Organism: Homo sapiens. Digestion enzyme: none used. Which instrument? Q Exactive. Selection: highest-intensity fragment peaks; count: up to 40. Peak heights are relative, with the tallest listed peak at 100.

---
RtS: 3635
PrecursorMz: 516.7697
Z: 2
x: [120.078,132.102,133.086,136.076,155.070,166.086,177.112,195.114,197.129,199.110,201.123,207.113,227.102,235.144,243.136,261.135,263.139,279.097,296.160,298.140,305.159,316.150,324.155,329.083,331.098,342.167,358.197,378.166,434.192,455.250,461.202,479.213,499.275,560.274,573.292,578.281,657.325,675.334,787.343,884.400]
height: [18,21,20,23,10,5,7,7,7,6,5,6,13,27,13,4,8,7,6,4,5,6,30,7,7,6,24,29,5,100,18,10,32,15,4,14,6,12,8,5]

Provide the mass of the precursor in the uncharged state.
It comes to 1031.525 Da, via (m/z − 1.00728) × 2.

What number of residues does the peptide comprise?
9 residues long.

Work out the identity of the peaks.
y1 +L at 132.102; y3 +PE at 358.197; y4 +P at 455.250; b2 +VY at 263.139; b3 +D at 378.166; b5 +VT at 578.281; b6 +P at 675.334; y2-H2O at 243.136; b5-H2O at 560.274; b6-H2O at 657.325; a2 at 235.144; int. PP at 195.114; int. VT at 201.123; int. PE at 227.102; int. YD at 279.097; int. TPP at 296.160; int. DVT-H2O at 298.140; int. DVT at 316.150; int. PPE at 324.155; int. YDVT at 479.213; imm Y at 136.076

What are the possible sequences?
VYDVTPPEL (98%)

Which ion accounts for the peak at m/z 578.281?
m/z: 578.281 | Ion: b5 | Description: the first 5 residues (VYDVT), charge 1+

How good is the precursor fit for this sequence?
Referenced to the computed m/z of 516.7660, the error is +7.1 ppm.